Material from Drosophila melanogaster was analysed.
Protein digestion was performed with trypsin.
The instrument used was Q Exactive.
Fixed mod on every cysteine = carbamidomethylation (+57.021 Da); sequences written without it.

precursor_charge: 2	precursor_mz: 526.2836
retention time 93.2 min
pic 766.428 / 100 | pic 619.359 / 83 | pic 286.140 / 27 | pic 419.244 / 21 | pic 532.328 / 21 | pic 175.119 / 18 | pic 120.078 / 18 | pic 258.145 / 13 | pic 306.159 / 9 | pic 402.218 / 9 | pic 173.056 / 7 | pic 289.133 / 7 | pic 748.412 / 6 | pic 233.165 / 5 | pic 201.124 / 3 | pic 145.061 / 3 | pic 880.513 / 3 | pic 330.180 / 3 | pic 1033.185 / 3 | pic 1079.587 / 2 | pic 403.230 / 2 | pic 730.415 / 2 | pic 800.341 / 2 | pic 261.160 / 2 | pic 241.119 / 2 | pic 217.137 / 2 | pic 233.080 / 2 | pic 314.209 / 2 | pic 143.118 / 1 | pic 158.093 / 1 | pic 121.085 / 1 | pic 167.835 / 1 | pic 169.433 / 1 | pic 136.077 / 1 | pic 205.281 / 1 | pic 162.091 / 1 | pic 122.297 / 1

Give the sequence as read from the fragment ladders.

Precursor record: m/z 526.2836 | charge 2+ | neutral mass 1050.553 Da.

y ladder from the C-terminus, baseline water + proton = 19.018:
y1 175.119: +156.101 = R
y2 306.159: +131.040 = M
y3 419.244: +113.085 = L/I
y4 532.328: +113.084 = L/I
y5 619.359: +87.031 = S
y6 766.428: +147.069 = F
From: last y ion; to: whole peptide (MH+); difference: 285.13 = a gap consistent with E + R, or V + W

b series, read from the N-terminus, starting from a proton (1.007):
b2 173.056: +172.049 = a gap consistent with D + G
b3 286.140: +113.084 = L/I

Result: (172.049 Da)LFSLLMR, incomplete where a mass is shown. Mass does not tell L from I, so L stands for either.

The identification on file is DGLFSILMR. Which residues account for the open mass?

172.049 = DG (calculated 172.048)
The whole peptide comes to 1050.553 Da, against 1050.553 measured.

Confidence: 99%
Peak annotations: y6 at 766.43, y5 at 619.36, b3 at 286.14, y3 at 419.24, y4 at 532.33, y1 at 175.12, a3 at 258.15, y2 at 306.16, y3-17 at 402.22, b2 at 173.06, y2-17 at 289.13, y6-18 at 748.41, internal LF-28 at 233.17, internal SI at 201.12, a2 at 145.06, internal LF at 261.16, internal SIL at 314.21, y1-17 at 158.09